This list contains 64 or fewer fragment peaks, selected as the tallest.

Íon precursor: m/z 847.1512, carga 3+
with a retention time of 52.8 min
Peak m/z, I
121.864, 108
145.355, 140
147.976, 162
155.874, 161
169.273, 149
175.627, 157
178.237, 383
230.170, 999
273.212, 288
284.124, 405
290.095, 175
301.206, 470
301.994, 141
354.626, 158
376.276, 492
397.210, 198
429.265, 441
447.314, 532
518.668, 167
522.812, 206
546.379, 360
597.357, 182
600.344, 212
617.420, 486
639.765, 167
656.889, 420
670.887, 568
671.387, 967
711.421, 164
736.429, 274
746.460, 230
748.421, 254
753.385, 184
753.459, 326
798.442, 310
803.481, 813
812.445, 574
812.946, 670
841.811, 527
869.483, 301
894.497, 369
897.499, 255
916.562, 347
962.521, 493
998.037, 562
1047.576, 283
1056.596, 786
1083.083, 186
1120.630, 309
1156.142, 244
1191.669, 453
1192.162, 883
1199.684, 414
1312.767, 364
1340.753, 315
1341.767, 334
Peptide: (tmt)-AQPARPPPPAQPGEIGEAVAK(tmt)
Estimated probability: 99%
PTMs: a TMT 6/10/11-plex tag on the N-terminus and a TMT 6/10/11-plex tag on K21 | Monoisotopic mass: 2538.4324 Da | Mass error: -0.2 ppm | Cleavages seen: 13 of 20 | From protein: Sorbin and SH3 domain containing 2 (SORBS2, A0ABI7X4B2) | Location: 1329-1349 | Organism: Felis catus | Precursor neutral mass: 2538.432 Da
Ion assignments: whole tag = 230.170, a1 = 273.212, PGE internal = 284.124, b1 = 301.206, y1 = 376.276, PGEI internal = 397.210, b2 = 429.265, y2 = 447.314, b8²⁺ = 522.812, y3 = 546.379, b4 = 597.357, y10²⁺ = 600.344, y4 = 617.420, b11²⁺ = 670.887, b5-NH3 = 736.429, y5 = 746.460, y13²⁺ = 748.421, b5 = 753.459, y6 = 803.481, b14²⁺ = 812.445, b14²⁺ isotope = 812.946, b16²⁺ = 897.499, y7 = 916.562, y19-NH3²⁺ = 1047.576, y10 = 1199.684, a11 = 1312.767, b11 = 1340.753, b11 isotope = 1341.767

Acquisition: The sample was prepared from Felis catus. The sample: material: kidney cortex. Proteolytic enzyme: trypsin. Spectra were acquired on Orbitrap Fusion Lumos.